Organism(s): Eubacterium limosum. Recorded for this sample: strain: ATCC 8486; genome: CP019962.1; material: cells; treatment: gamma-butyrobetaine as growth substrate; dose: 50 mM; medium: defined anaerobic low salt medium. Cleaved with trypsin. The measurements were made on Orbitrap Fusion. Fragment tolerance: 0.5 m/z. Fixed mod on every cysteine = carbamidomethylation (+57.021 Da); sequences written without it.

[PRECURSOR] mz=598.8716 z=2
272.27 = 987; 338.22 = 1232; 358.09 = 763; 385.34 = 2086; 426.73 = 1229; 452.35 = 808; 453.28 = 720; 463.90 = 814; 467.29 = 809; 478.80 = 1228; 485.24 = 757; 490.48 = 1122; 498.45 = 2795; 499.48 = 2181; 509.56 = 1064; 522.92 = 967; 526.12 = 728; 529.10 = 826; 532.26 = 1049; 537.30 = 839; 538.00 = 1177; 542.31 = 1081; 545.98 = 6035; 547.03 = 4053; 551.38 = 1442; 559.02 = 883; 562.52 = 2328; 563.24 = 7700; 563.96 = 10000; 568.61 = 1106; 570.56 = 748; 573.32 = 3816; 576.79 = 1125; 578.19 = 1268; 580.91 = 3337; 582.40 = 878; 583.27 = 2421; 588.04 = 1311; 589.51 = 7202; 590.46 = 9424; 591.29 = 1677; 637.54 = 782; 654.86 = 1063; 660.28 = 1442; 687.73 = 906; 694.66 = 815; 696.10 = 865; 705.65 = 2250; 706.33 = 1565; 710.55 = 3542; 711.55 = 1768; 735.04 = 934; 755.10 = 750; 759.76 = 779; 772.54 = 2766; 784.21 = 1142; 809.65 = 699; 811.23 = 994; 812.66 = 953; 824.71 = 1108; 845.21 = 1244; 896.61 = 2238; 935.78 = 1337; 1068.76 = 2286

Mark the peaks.
272.27: y2 +PR
385.34: y3 +I
498.45: y4 +I
710.55: y6 +IV
809.65: y7 +V
896.61: y8 +S
1068.76: y10 +GD
812.66: b8
526.12: y10-18(2+)
582.40: b6-18
589.51: precursor-18(2+)
711.55: y6 iso1

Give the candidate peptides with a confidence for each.
KGDSVIVIIPR
ID confidence: confident
Other possibilities: nothing close

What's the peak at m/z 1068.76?
Assignment for m/z 1068.76: y10, i.e. the last 10 residues (GDSVIVIIPR), charge 1+.

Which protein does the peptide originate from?
Diol dehydratase reactivase subunit alpha (B2M23_06150, A0AAC9QSZ1), residues 125 to 135; number of other genes with the same peptide: 1.

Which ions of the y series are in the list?
y2, y3, y4, y6, y7, y8 and y10.